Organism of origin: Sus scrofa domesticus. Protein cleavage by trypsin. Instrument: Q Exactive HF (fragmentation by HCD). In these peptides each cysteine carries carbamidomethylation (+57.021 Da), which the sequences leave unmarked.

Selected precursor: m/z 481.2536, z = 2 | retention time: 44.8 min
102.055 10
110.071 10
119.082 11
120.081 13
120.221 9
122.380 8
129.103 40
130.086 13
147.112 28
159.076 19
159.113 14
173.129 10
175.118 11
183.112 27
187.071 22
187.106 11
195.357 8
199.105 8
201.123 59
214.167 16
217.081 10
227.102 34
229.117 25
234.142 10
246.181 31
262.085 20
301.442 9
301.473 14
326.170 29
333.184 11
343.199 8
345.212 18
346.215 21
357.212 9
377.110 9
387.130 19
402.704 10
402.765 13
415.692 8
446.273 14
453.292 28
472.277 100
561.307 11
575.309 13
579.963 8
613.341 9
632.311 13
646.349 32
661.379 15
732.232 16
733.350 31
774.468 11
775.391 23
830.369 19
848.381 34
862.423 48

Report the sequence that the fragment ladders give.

With a charge of 2+, the precursor at m/z 481.2536 amounts to 960.493 Da as a neutral molecule.

We read the y series from the C-terminus, starting from water plus a proton (19.018):
y1 175.118: +156.100 = R
y3 333.184: +158.066 = tentatively A + S, or G + T, order unknown
y4 446.273: +113.089 = L/I
y5 575.309: +129.036 = E
y6 646.349: +71.040 = A
y7 775.391: +129.042 = E
y8 862.423: +87.032 = S
From the final y ion to the whole peptide (MH+): 99.08 = V

Reading, N- to C-terminus: VSEAEL(158.066 Da)R (unresolved stretches are given as masses). Any L could be I.

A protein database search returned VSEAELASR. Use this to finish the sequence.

158.066 Da is AS, whose residues add up to 158.069.
Whole peptide: calculated 960.488 Da, measured 960.493.

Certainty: fairly confident
Interpreted peaks: 102.06: E immonium, 159.11: a2, 175.12: y1, 187.11: b2, 333.18: y3, 446.27: y4, 575.31: y5, 646.35: y6, 775.39: y7, 862.42: y8